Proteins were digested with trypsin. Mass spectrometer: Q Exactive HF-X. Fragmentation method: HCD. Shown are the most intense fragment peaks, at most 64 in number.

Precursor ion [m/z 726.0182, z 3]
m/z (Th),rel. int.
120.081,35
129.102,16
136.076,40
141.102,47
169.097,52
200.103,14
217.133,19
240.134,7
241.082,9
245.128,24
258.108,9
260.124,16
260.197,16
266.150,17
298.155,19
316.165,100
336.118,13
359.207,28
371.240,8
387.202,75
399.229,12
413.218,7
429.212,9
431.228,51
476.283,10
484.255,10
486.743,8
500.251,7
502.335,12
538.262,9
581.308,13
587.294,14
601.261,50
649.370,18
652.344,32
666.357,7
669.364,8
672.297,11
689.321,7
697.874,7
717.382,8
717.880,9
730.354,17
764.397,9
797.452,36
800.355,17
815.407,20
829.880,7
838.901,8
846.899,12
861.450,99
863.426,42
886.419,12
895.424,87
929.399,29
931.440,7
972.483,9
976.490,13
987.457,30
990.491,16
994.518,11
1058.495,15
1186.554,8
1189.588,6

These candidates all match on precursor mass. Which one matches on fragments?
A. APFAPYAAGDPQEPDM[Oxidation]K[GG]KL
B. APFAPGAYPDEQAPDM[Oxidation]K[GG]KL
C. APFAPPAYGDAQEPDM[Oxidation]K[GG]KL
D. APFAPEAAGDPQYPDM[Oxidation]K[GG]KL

C, that is, APFAPPAYGDAQEPDM[Oxidation]K[GG]KL.

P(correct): 90%
Other candidates: APFAPPAYGDAQEPDM[Oxidation]KK[GG]L (confidence 10%)
Fragment ions (first sequence): 260.197 -> y2; 502.335 -> y3; 649.370 -> y4; 764.397 -> y5; 861.450 -> y6; 431.228 -> y6++; 990.491 -> y7; 1189.588 -> y9; 846.899 -> y14++; 895.424 -> y15++; 169.097 -> b2; 316.165 -> b3; 387.202 -> b4; 484.255 -> b5; 581.308 -> b6; 652.344 -> b7; 815.407 -> b8; 987.457 -> b10; 1058.495 -> b11; 1186.554 -> b12; 797.452 -> y6-CH4SO; 399.229 -> y6-CH4SO++; 972.483 -> y7-H2O; 486.743 -> y7-H2O++; 863.426 -> y15-CH4SO++; 886.419 -> y15-H2O++; 298.155 -> b3-H2O; 141.102 -> a2; 359.207 -> a4; 200.103 -> int AQ; 217.133 -> int PF-CO; 245.128 -> int PF; 258.108 -> int QE; 266.150 -> int APP; 336.118 -> int YGD; 371.240 -> int K[GG]K; 413.218 -> int PFAP; 429.212 -> int PPAY; 601.261 -> int PPAYGD; 730.354 -> int PDM[Oxidation]K[GG]K; 120.081 -> Imm-F; 136.076 -> Imm-Y